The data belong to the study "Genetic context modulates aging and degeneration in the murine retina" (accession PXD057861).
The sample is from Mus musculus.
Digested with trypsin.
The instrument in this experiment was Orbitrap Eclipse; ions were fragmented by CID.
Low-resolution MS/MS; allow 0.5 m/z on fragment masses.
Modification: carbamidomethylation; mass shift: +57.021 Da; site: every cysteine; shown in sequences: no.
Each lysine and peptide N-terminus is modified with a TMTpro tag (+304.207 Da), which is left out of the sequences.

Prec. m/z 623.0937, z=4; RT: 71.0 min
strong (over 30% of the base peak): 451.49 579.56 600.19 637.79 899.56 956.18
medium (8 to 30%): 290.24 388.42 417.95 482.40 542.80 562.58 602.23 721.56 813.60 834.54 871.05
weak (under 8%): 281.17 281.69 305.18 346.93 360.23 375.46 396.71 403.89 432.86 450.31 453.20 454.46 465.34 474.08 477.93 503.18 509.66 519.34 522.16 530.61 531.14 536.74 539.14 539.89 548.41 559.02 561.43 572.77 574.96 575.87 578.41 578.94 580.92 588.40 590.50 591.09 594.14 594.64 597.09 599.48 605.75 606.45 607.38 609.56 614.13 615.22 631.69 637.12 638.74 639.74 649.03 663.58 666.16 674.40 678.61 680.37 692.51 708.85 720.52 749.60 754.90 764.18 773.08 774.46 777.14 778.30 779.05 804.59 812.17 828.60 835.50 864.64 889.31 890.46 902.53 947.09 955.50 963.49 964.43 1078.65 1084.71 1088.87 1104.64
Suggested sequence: DVSDIEDDKDGIQK
Probability: 99%
Modified residues: only the fixed ones | Precursor error: -0.9 ppm | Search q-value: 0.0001 | Source protein: Hexokinase-2 (Hk2, O08528) | Residues: 338-351 | Neutral mass: 2488.346 Da | Residues the ladder does not order: D1-V2, S3-D4, D7-K9
Assigned peaks: {"y2++": 290.24, "b5++": 417.95, "y1": 451.49, "b6++": 482.40, "b2": 519.34, "y2-NH3": 562.58, "a3": 578.41, "y2": 579.56, "b4": 721.56, "y4": 749.60, "y8++": 764.18, "b9++": 813.60, "y9++": 828.60, "b5": 834.54, "b5 13C": 835.50, "y5": 864.64, "b10++": 871.05, "b11++": 899.56, "b12++": 956.18}